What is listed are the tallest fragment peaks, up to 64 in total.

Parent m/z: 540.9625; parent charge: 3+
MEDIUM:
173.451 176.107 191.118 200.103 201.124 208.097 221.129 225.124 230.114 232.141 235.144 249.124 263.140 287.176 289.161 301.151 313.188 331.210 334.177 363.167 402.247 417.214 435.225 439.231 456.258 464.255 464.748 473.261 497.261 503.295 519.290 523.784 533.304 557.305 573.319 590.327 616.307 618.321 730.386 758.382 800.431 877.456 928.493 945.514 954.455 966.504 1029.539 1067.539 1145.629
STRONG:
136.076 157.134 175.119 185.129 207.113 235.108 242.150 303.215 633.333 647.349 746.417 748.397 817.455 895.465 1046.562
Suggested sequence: LQAYVTQAINTDKR [99%]
Formula: C70H117N21O23; Theoretical neutral mass: 1619.8631 Da; Mass error: +1.6 ppm; From protein: Autotransporter beta-domain protein (HMPREF0397_2106, D5RFX1); Precursor neutral mass: 1619.866 Da; Order taken from the database: L1-Q2, T11-D12
Matched peaks: 136.076 (Imm-Y), 175.119 (y1), 200.103 (QA internal), 201.124 (VT internal), 207.113 (AY-CO internal), 225.124 (b2-NH3), 230.114 (TQ internal), 235.108 (AY internal), 235.144 (YV-CO internal), 242.150 (b2), 263.140 (YV internal), 301.151 (TQA internal), 303.215 (y2), 313.188 (b3), 334.177 (AYV internal), 363.167 (QAY internal), 435.225 (AYVT internal), 464.255 (y8-H2O 2+), 464.748 (y8-NH3 2+), 473.261 (y8 2+), 519.290 (y4), 523.784 (y9 2+), 557.305 (b5-H2O), 573.319 (y10 2+), 616.307 (y5-NH3), 633.333 (y5), 746.417 (y6), 800.431 (y7-NH3), 817.455 (y7), 928.493 (y8-NH3), 945.514 (y8), 1029.539 (y9-NH3), 1046.562 (y9), 1145.629 (y10)
Another precursor seems to contribute: LAFTGSTAVGR, 2+, precursor 540.30. Ions: 185.129 (b2), 232.141 (y2), 331.210 (y3), 402.247 (y4), 503.295 (y5), 590.327 (y6), 647.349 (y7), 748.397 (y8), 895.465 (y9), 966.504 (y10)

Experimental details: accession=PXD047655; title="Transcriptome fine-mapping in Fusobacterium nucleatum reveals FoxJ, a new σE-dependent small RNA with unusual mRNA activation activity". Organism(s): Fusobacterium nucleatum subsp. nucleatum ATCC 23726. Protease: trypsin. Instrument: Orbitrap Fusion (fragmentation by HCD).